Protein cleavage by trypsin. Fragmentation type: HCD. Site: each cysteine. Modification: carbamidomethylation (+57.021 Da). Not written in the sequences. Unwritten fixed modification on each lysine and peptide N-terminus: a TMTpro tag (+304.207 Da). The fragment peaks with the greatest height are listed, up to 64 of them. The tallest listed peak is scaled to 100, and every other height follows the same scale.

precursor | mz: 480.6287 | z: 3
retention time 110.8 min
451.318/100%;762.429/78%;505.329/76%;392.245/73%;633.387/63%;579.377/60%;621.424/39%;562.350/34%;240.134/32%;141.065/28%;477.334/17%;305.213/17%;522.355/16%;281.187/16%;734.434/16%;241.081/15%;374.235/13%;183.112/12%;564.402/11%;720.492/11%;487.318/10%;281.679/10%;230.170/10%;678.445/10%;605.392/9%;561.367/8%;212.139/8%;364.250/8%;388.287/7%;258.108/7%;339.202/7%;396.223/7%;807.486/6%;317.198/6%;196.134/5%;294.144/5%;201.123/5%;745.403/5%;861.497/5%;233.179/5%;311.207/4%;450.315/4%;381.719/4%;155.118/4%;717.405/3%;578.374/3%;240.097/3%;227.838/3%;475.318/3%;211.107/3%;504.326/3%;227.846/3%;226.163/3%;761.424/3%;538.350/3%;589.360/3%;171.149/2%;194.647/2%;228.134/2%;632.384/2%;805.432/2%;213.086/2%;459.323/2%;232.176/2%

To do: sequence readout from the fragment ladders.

Precursor m/z = 480.6287, charge = 3+, neutral mass = 1438.864 Da.

Start at 19.018 (water plus a proton) and follow the y series from the C-terminus:
y1 451.318: +432.300 = K(+304.21)
y2 579.377: +128.059 = Q
y3 678.445: +99.068 = V
y4 807.486: +129.041 = E
Subtract the last y ion from the whole peptide (MH+): 632.39 = a gap (residues unknown)

b-ion series, N-terminus onward, starting at 1.007 (a proton):
b1 392.245: +391.238 = S with the terminal +304.21
b2 505.329: +113.084 = L/I
b3 633.387: +128.058 = Q
b4 762.429: +129.042 = E
b5 861.497: +99.068 = V
MH+ - H2O - last b ion: 560.36 = maybe K(+304.21) + Q; order not shown

matched_peptide = SIQEVQK; calculated_mass = 1438.864 Da. The ladders do not distinguish L from I.

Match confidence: almost certain, 99%
Marked peaks:
| m/z | ion |
|---|---|
| 226.163 | y1^2+ |
| 228.134 | VQ internal |
| 240.097 | QE-H2O internal |
| 258.108 | QE internal |
| 281.679 | y2-NH3^2+ |
| 305.213 | intact tag |
| 364.250 | a1 |
| 392.245 | b1 |
| 451.318 | y1 |
| 477.334 | a2 |
| 487.318 | b2-H2O |
| 505.329 | b2 |
| 561.367 | y2-H2O |
| 562.350 | y2-NH3 |
| 579.377 | y2 |
| 605.392 | a3 |
| 633.387 | b3 |
| 678.445 | y3 |
| 734.434 | a4 |
| 745.403 | b4-NH3 |
| 762.429 | b4 |
| 807.486 | y4 |
| 861.497 | b5 |